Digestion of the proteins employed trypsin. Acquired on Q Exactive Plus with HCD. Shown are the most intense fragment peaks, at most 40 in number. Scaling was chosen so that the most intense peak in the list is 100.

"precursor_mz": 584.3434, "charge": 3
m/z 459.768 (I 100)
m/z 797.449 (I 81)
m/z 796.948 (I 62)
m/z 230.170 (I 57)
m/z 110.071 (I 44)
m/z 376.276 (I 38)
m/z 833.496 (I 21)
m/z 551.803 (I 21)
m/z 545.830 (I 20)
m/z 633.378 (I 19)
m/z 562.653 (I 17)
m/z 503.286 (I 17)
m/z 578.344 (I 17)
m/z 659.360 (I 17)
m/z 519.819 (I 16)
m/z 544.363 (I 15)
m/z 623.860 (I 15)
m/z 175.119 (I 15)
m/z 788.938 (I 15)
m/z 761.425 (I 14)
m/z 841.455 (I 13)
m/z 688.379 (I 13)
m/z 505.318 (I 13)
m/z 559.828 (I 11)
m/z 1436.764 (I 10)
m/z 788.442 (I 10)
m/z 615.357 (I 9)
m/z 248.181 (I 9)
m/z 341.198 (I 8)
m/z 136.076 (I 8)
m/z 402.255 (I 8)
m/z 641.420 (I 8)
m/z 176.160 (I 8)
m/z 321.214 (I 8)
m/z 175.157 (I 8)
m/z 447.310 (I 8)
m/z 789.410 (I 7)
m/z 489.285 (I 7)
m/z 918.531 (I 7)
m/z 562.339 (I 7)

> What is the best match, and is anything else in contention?
[TMT6plex]-SK[TMT6plex]EDSIQEK[TMT6plex]
ID confidence: very high, 99%

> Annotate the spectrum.
376.28 is y1; 505.32 is y2; 633.38 is y3; 833.50 is y5; 402.26 is b3^2+; 918.53 is b4; 459.77 is b4^2+; 503.29 is b5^2+; 559.83 is b6^2+; 623.86 is b7^2+; 688.38 is b8^2+; 578.34 is prec-H2O^3+; 230.17 is cleaved tag